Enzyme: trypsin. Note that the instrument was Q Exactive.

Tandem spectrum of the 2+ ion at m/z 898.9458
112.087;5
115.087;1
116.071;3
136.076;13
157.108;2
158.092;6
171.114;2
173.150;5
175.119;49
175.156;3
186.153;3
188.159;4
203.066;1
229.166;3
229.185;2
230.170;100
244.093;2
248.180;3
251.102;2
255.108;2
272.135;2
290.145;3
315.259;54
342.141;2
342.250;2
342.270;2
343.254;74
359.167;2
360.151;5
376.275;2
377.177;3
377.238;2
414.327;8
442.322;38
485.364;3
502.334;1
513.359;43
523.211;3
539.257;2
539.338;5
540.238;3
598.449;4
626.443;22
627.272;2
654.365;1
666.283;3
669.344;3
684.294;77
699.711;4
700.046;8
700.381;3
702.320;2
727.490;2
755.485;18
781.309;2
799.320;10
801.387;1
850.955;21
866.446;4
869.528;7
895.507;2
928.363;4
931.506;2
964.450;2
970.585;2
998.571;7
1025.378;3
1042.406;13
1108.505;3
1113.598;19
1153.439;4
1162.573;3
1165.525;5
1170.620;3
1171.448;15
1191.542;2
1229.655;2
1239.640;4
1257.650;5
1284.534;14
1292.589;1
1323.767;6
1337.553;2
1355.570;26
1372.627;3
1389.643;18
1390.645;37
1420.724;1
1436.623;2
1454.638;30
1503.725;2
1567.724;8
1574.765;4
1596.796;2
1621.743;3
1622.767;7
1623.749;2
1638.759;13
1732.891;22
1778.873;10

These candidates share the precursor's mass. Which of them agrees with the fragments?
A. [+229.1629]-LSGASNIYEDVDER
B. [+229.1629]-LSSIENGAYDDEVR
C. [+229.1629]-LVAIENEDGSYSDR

C fits best.

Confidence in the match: confident
Fragment annotation: imm(R-NH3) (112.09), imm(Y) (136.08), y(1)-H2O (157.11), y(1)-NH3 (158.09), int(VA) (171.11), y(1) (175.12), int(SD) (203.07), tag ion (230.17), int(EN) (244.09), int(SY) (251.10), y(2)-H2O (272.14), y(2) (290.15), a(1) (315.26), b(1) (343.25), y(3)-H2O (359.17), y(3)-NH3 (360.15), y(3) (377.18), a(2) (414.33), b(2) (442.32), a(3) (485.36), b(3) (513.36), y(4)-NH3 (523.21), y(4) (540.24), a(4) (598.45), b(4) (626.44), y(5) (627.27), y(6)-H2O (666.28), y(6) (684.29), a(5) (727.49), b(5) (755.49), y(7)-H2O (781.31), y(7) (799.32), b(6) (869.53), y(8) (928.36), b(7) (998.57), y(9)-NH3 (1025.38), y(9) (1042.41), b(8) (1113.60), y(10)-H2O (1153.44), b(9) (1170.62), y(10) (1171.45), a(10) (1229.66), b(10)-H2O (1239.64), b(10) (1257.65), y(11) (1284.53), y(12)-H2O (1337.55), y(12) (1355.57), b(11) (1420.72), y(13)-H2O (1436.62), y(13) (1454.64), b(13) (1622.77)